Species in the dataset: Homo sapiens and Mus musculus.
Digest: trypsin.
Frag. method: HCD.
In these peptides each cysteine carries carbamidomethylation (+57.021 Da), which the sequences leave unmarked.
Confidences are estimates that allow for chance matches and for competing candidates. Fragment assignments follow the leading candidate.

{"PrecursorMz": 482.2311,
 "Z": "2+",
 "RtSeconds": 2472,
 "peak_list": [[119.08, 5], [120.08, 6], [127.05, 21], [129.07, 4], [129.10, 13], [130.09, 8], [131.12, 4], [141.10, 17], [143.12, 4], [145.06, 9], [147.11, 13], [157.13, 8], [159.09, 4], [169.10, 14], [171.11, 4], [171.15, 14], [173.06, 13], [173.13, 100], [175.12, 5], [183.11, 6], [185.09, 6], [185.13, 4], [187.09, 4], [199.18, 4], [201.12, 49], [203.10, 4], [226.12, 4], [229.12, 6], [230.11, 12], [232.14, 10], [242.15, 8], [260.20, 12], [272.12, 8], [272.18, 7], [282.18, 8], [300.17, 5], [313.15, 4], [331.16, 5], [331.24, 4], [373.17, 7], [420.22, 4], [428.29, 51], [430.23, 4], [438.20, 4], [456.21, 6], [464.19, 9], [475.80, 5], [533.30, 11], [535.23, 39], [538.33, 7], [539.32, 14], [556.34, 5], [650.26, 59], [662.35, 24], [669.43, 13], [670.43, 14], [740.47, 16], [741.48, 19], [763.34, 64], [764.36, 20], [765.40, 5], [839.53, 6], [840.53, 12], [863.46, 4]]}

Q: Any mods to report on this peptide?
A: Modifications to report: none.

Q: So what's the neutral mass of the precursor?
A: Taking the proton mass 1.00728 off the m/z and then multiplying by 2 gives 962.448 Da.

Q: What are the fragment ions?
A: 175.12 = y1 +R, 464.19 = y3 +EC, 650.26 = y5 +GE, 763.34 = y6 +I, 201.12 = b2 +LS, 373.17 = y6-H2O++, 183.11 = b2-H2O, 173.13 = a2

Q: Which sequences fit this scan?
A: LSIGEECR (prob. 0.85)
Further peaks fit a co-eluting peptide: GDVTTQVALQPALK, charge 3, m/z 480.94; its peaks: 147.11 = y1, 173.06 = b2, 260.20 = y2, 272.12 = b3, 331.24 = y3, 428.29 = y4, 556.34 = y5, 669.43 = y6, 740.47 = y7, 839.53 = y8